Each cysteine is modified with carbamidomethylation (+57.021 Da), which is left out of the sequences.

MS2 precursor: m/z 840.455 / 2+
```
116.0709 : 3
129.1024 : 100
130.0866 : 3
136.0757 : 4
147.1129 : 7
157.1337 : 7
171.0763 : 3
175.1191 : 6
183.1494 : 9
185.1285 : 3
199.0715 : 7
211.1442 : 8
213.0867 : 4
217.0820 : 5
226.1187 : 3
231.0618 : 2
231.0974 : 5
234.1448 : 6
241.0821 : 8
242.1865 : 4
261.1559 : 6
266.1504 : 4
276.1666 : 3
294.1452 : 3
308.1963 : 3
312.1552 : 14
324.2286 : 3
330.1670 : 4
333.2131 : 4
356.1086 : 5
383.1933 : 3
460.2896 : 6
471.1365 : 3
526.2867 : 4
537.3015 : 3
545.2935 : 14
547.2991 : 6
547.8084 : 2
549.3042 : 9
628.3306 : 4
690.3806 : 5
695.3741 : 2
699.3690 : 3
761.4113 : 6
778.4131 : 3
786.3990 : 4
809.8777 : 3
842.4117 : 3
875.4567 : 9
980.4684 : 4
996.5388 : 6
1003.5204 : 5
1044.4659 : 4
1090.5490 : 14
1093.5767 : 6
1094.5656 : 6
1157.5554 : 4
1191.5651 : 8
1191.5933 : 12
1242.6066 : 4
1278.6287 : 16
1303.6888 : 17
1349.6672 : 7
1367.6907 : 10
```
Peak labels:
  129.1024 y1-H2O+
  1303.6888 y12-CH4SO+
  1367.6907 y12+
  1349.6672 y12-H2O+
  147.1129 y1+
  157.1337 a2+
  261.1559 y2+
  1157.5554 y10+
  136.0757 Y immonium
  980.4684 y9-CH4SO+
  1044.4659 y9+
  130.0866 y1-NH3+
  778.4131 y7-CH4SO+
  185.1285 b2+
  537.3015 y4+
  842.4117 y7+
  695.3741 y6+
Call: ALKPILSDM(ox)GTYLNK [probable]
PTMs: oxidation on M9
Calculated monoisotopic mass: 1678.8964 Da
Backbone bonds with an ion: 9 of 14
Neutral mass: 1678.895 Da
Order not fixed by the main ion series: A1-L2, P4-I5, S7-D8, G10-T11, Y12-L13

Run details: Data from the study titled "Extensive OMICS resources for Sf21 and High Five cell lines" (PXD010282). The study covers Spodoptera frugiperda and Trichoplusia ni. Sample details: strain: Sf21; material: cells; extract: tryptic peptides, high pH reversed-phase prefractionated; method: MaxQuant Andromeda peak list, HCD FTMS. The protease here was trypsin. These are deconvoluted peaks, so an ion of higher charge, the precursor included, can appear at its 1+ m/z.